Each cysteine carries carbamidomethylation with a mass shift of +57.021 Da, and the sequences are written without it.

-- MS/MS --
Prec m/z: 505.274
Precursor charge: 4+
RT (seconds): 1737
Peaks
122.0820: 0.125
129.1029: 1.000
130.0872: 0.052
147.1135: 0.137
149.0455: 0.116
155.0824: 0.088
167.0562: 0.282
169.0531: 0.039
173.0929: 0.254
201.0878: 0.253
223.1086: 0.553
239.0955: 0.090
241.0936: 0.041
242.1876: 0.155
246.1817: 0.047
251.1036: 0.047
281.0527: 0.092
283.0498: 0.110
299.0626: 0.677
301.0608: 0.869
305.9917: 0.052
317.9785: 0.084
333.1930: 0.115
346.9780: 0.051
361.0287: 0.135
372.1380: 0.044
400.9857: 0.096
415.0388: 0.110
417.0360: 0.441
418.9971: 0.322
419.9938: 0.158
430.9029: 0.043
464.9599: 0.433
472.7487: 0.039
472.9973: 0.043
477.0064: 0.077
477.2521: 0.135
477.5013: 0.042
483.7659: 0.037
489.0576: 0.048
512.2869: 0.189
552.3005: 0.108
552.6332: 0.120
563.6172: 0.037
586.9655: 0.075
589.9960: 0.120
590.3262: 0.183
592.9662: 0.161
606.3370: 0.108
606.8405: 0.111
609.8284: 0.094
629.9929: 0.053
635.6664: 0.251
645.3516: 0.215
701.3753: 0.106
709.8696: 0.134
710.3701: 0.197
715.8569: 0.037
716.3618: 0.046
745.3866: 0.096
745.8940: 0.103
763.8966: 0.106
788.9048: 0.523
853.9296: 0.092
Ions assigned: 130.09 is y1-NH3; 147.11 is y1; 242.19 is b2; 592.97 is y16^3; 609.83 is y10^2; 635.67 is y17^3; 645.35 is y11^2; 701.38 is y12-NH3^2; 709.87 is y12^2; 710.37 is y12^2 M+1; 745.39 is y13^2; 745.89 is y13^2 M+1; 788.90 is y14^2
Assignment: IKAESAEAAKKMLEEIQ[Deamidated]K
How sure: highly likely, 90%
Formula: C87H152N22O30S | Calculated monoisotopic mass: 2017.0765 Da | Organism: Homo sapiens | Measured neutral mass: 2017.067 Da | Residues whose order the peaks leave open: A3-E4, A9-Q17

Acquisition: Organism of origin: Homo sapiens. Protease for the digest: trypsin. Fragmentation technique: HCD.